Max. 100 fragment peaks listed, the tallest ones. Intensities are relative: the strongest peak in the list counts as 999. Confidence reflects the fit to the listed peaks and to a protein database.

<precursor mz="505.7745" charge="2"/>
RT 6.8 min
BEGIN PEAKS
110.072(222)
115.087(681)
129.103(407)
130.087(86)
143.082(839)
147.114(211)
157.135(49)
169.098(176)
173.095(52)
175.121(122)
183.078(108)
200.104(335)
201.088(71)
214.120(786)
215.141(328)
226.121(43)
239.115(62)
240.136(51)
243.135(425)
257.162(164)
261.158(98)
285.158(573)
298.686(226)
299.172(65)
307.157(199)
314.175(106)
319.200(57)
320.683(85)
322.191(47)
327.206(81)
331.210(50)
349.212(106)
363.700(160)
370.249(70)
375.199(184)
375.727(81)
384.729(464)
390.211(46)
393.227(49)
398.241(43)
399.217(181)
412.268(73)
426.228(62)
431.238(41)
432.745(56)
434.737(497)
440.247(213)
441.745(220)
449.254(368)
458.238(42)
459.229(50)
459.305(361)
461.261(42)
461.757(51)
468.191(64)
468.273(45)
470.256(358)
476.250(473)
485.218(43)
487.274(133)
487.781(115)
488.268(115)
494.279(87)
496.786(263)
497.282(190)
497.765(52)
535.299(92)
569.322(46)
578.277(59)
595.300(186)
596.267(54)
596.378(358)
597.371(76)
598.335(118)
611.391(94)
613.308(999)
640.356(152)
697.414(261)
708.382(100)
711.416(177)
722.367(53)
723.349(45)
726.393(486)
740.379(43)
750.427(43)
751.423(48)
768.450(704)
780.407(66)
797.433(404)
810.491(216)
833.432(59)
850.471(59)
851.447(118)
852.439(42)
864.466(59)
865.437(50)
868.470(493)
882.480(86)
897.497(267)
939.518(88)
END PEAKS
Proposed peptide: AAAAIHTNNK
Est. probability: 99%
Formula: C42H71N15O14
Calculated monoisotopic mass: 1009.5305 Da
Intensity explained: 52%
Bond coverage: 9 of 9
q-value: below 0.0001
Source protein: Colanic acid biosynthesis glycosyltransferase WcaL (C3Y92_00415, A0A4P6HGA9)
Protein positions: 173-182
Measured neutral mass: 1009.534 Da
Peak identities: imm. H = 110.072, a2 = 115.087, y1-H2O = 129.103, y1-NH3 = 130.087, b2 = 143.082, y1 = 147.114, b3 = 214.120, internal-HT = 239.115, a4 = 257.162, y2 = 261.158, b4 = 285.158, y5++ = 307.157, internal-AIH = 322.191, internal-AAAI = 327.206, y6++ = 363.700, a5 = 370.249, y3 = 375.199, y7-H2O++ = 390.211, internal-AAIH = 393.227, b5 = 398.241, y7++ = 399.217, y8-NH3++ = 426.228, y8++ = 434.737, y4-H2O = 458.238, y4-NH3 = 459.229, y9++ = 470.256, y4 = 476.250, b6 = 535.299, y5-H2O = 595.300, y5 = 613.308, y6-H2O = 708.382, y6 = 726.393, y7-NH3 = 780.407, y7 = 797.433, y8-NH3 = 851.447, y8 = 868.470
Likely interfering peptide: IEATHGVRK (2+, m/z 505.79): b2 = 243.135, b3 = 314.175, y4 = 459.305, y6 = 697.414, y7 = 768.450, y8 = 897.497

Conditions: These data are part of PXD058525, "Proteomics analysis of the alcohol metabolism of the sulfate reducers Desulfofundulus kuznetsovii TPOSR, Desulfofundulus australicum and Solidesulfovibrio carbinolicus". Recorded for this sample: material: cells; genotype: wild type; treatment: electron donor: methanol; dose: 20 mM; medium: sulfate basal medium with cobalt and vitamin B12; time: mid-exponential phase. Protease: trypsin. Fragment spectra were generated by HCD and measured on Orbitrap Exploris 480.